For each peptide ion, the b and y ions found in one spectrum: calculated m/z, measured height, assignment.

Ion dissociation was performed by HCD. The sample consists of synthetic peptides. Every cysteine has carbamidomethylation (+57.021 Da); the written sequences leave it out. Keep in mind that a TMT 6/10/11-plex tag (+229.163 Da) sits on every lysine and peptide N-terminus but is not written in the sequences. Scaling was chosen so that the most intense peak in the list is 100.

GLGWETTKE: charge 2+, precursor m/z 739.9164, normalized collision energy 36
287.192 87 b1
400.276 81 b2
457.297 61 b3
505.318 50 y2
606.366 49 y3
643.377 59 b4
666.390 100 b8²⁺
707.414 89 y4
772.419 72 b5
836.456 54 y5
873.467 34 b6
974.514 23 b7
1022.536 30 y6
1079.557 57 y7
1192.641 24 y8

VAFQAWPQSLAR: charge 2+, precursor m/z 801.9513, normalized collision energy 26
175.119 33 y1
329.239 83 b1
400.276 50 b2
547.344 33 b3
671.383 67 y6
675.403 33 b4
746.440 50 b5
857.463 33 y7
928.500 33 y8
932.519 83 b6
1056.558 33 y9
1203.627 50 y10
1274.664 100 y11
1428.784 17 b11

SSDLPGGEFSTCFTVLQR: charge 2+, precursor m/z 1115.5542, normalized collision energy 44
175.119 18 y1
303.178 3 y2
317.202 13 b1
404.234 10 b2
416.262 4 y3
515.330 3 y4
519.261 100 b3
616.378 3 y5
632.345 18 b4
729.398 2 b5
763.446 2 y6
786.419 3 b6
843.441 4 b7
923.477 1 y7
972.484 10 b8
1024.524 1 y8
1111.556 2 y9
1119.552 2 b9
1258.625 1 y10
1598.763 2 y14
1711.847 1 y15

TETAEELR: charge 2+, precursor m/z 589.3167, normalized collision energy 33
175.119 36 y1
288.203 100 y2
331.218 8 b1
417.246 16 y3
460.260 10 b2
561.308 7 b3
617.325 3 y5
632.345 13 b4
718.373 10 y6
761.388 29 b5
847.416 8 y7
890.430 78 b6
1003.515 13 b7

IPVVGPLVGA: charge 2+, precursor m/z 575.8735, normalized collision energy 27
147.076 6 y2
246.145 19 y3
343.254 8 b1
440.307 2 b2
456.282 4 y5
513.303 6 y6
539.375 22 b3
612.372 2 y7
638.444 39 b4
695.465 100 b5
905.602 58 b7
1004.671 4 b8

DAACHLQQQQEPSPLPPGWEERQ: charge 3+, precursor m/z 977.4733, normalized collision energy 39
147.076 6 y1
303.178 17 y2
345.197 21 b1
392.684 79 b5²⁺
416.234 20 b2
432.220 18 y3
449.226 31 b6²⁺
451.212 10 y7²⁺
487.271 41 b3
499.738 16 y8²⁺
513.255 39 b7²⁺
561.263 6 y4
577.285 24 b8²⁺
641.314 17 b9²⁺
647.302 100 b4
705.343 6 b10²⁺
747.342 6 y5
761.370 3 y13²⁺
769.865 5 b11²⁺
784.361 56 b5
804.363 13 y6
897.445 19 b6
901.416 20 y7
998.469 36 y8
1025.504 10 b7
1111.553 2 y9
1153.562 4 b8
1208.606 11 y10
1281.621 2 b9
1295.638 3 y11
1392.691 24 y12
1521.733 3 y13
1649.792 2 y14

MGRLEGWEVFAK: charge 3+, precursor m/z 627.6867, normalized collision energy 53
287.670 42 b3²⁺
344.212 4 b4²⁺
361.211 66 b1
376.276 100 y1
408.734 25 b5²⁺
418.232 35 b2
437.244 30 b6²⁺
447.313 94 y2
530.284 23 b7²⁺
574.333 13 b3
594.381 45 y3
594.805 37 b8²⁺
644.339 4 b9²⁺
693.450 10 y4
816.460 11 b5
822.492 3 y5
873.481 10 b6
1059.561 4 b7
1188.603 8 b8

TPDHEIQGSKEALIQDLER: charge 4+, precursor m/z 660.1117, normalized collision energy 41
175.119 21 y1
304.162 2 y2
331.218 22 b1
340.682 32 b4²⁺
405.203 16 b5²⁺
417.246 19 y3
461.745 1 b6²⁺
532.273 4 y4
543.298 100 b3
660.331 2 y5
680.357 8 b4
773.415 4 y6
794.449 3 y12²⁺
809.399 3 b5
858.478 2 y13²⁺
886.499 3 y7
957.536 4 y8
1086.579 2 y9